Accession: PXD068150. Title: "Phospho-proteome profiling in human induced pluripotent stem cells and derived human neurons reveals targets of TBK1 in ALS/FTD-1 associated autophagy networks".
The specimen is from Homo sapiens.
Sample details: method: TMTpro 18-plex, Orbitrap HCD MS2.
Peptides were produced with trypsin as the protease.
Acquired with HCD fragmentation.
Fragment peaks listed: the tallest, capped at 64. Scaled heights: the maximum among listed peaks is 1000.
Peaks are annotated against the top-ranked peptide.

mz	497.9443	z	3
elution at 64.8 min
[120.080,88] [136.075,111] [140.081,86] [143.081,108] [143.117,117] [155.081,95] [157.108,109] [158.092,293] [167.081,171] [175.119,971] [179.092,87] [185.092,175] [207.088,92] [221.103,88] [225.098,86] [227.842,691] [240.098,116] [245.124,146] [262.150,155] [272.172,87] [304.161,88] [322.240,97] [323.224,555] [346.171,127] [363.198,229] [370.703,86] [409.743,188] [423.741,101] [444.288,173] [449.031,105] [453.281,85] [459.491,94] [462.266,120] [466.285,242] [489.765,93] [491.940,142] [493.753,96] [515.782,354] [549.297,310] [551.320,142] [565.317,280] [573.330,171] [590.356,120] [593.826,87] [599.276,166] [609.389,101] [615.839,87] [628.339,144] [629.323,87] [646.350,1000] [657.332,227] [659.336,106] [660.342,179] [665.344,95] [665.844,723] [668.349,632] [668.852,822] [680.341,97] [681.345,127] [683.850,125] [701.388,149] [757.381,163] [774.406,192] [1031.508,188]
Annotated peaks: 157.108 [y1-H2O+]; 158.092 [y1-NH3+]; 167.081 [PS-H2O internal]; 175.119 [y1+]; 185.092 [PS internal]; 245.124 [y2-NH3+]; 262.150 [y2+]; 346.171 [y3-NH3+]; 363.198 [y3+]; 423.741 [b4++]; 462.266 [y4+]; 491.940 [parent-H2O+++]; 515.782 [b6++]; 549.297 [y5+]; 565.317 [b7++]; 573.330 [b2-NH3+]; 590.356 [b2+]; 615.839 [b8++]; 628.339 [y6-H2O+]; 629.323 [y6-NH3+]; 646.350 [y6+]; 701.388 [b3-NH3+]; 757.381 [y7-NH3+]; 774.406 [y7+]; 1031.508 [y9+]
Rank 1: [TMTpro]-REQQPSVTSR
Certainty: 0.99
Molecular formula: C55[13C]7H107N19[15N]2O21
Monoisotopic mass: 1490.8126 Da
Precursor mass error: -1.0 ppm
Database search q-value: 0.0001
Protein: DnaJ homolog subfamily B member 2 (DNAJB2, P25686)
Protein's organism: Homo sapiens
Observed mass: 1490.811 Da